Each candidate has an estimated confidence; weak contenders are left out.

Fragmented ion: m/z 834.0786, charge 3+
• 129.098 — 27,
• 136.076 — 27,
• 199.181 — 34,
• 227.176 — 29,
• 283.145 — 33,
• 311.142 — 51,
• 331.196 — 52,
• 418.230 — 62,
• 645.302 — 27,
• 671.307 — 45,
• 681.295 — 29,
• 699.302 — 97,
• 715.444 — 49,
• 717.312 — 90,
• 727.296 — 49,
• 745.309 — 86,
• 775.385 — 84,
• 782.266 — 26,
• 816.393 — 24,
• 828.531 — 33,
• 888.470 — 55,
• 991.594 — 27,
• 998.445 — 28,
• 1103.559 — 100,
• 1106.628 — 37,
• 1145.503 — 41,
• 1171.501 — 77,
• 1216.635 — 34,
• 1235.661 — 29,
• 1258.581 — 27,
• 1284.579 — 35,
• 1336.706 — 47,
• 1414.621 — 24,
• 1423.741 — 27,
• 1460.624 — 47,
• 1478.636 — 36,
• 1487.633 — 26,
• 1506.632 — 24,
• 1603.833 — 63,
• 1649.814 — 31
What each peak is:
331.196: y3 +PSK
418.230: y4 +S
775.385: y7 +EEV
888.470: y8 +I
1103.559: y10 +SQ
1216.635: y11 +I
227.176: b2 +LL
1171.501: b10
1284.579: b11 +L
199.181: a2
136.076: imm Y
Rank 1: LLYGPSYDM[Oxidation]DLISQIEEVSPSK
P(correct): 90%
Could also be: none
Chemical formula: C111H174N24O39S
Calculated monoisotopic mass: 2499.2091 Da
Precursor error: +2.0 ppm
Explained intensity: 33%
Bonds covered: 8 of 21
Measured neutral mass: 2499.214 Da
Residues the ladder does not order: Y3-D10, S13-Q14, E16-V18, P20-K22

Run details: The peptides result from digestion with trypsin.